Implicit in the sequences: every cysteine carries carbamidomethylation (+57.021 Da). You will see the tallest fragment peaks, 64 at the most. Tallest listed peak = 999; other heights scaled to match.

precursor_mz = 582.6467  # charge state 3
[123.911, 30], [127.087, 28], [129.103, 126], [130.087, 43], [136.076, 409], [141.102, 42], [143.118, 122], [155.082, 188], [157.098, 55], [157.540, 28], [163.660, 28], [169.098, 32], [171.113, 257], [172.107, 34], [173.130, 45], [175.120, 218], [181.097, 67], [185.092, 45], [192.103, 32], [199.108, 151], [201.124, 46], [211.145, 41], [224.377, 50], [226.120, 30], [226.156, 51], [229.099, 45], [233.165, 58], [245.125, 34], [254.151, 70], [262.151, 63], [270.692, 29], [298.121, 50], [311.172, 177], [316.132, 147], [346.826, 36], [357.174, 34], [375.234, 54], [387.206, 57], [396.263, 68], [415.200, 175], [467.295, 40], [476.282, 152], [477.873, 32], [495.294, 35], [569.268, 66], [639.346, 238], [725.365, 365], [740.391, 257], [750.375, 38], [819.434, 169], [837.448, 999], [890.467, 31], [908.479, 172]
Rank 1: SPMVPGVGIAPTYTISR (near certain)
Formula: C78H128N20O23S
Calculated monoisotopic mass: 1744.9182 Da
Mass error: +0.0 ppm
Share of listed intensity explained: 86%
Bonds covered: 13 of 16
Source protein: Linoleate diol synthase (SMACR_09193, A0A8S9A3N1)
Position in protein: 596-612
Neutral mass: 1744.918 Da
Ion assignments: {"y7": 837.448, "immonium Y": 136.076, "b8": 725.365, "y6": 740.391, "int. GI": 171.113, "y5": 639.346, "y1": 175.120, "int. PG": 155.082, "y5-H2O^2": 311.172, "b4": 415.200, "y8": 908.479, "y7-H2O": 819.434, "y4": 476.282, "int. PT": 199.108, "b3": 316.132, "int. GI-CO": 143.118, "int. VPG": 254.151, "int. PT-H2O": 181.097, "b6": 569.268, "y2": 262.151, "a4": 387.206, "a2": 157.098, "y3": 375.234, "b3-H2O": 298.121, "int. IS": 201.124, "int. IS-CO": 173.130, "b2": 185.092, "int. PM": 229.099, "int. AP-CO": 141.102, "int. PGVGIA": 495.294, "y2-NH3": 245.125, "int. AP": 169.098, "y8-H2O": 890.467, "int. PG-CO": 127.087}

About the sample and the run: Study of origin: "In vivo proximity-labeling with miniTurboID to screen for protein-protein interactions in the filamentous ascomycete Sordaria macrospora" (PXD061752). Sample: Sordaria macrospora. Recorded for this sample: material: mycelium, biotin affinity-enriched proteins; medium: Biomalt maize medium. Proteins were digested with trypsin. The instrument used was Q Exactive HF. These are deconvoluted peaks, so an ion of higher charge, the precursor included, can appear at its 1+ m/z.